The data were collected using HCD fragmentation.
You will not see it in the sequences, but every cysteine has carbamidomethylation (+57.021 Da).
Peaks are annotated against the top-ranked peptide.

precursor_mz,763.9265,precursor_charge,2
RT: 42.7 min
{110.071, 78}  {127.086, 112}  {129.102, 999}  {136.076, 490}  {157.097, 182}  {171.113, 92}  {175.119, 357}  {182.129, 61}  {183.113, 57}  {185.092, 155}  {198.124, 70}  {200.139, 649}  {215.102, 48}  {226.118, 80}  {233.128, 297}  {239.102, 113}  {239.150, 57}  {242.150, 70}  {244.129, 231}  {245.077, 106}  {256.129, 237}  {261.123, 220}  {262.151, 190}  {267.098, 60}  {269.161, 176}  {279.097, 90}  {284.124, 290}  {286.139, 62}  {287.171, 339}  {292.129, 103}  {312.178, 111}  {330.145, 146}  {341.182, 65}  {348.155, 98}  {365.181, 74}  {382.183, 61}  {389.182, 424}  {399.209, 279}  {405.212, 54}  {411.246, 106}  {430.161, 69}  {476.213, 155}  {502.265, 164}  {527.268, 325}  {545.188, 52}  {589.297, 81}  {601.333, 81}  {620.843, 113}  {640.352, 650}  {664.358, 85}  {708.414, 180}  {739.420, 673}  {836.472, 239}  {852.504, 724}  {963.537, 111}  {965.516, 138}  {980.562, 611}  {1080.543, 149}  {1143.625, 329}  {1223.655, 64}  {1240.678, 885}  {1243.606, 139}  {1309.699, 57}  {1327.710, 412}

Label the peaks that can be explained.
1240.678: y10, 852.504: y7, 739.420: y6, 640.352: y5, 200.139: b2, 980.562: y8, 136.076: imm. Y, 389.182: internal-PYQ, 1327.710: y11, 175.119: y1, 287.171: b3, 1143.625: y9, 527.268: y4, 233.128: internal-PY-28, 399.209: y3, 261.123: internal-PY, 262.151: y2, 157.097: internal-SP-28, 269.161: b3-18, 502.265: internal-PYQL, 185.092: internal-SP, 476.213: internal-SPYQ, 330.145: internal-SPY-18, 620.843: y10^2, 963.537: y8-17, 292.129: internal-YQ, 348.155: internal-SPY, 664.358: y11^2, 601.333: internal-PYQLV, 110.071: imm. H, 242.150: internal-QL, 1223.655: y10-17, 182.129: b2-18, 382.183: y3-17, 1309.699: y11-18, 183.113: b2-17, 405.212: internal-YQL

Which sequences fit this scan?
- AKSPYQLVLQHSR	near certain

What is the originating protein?
Transforming growth factor-beta-induced protein ig-h3 (TGFBI, Q15582), residues 26 to 38.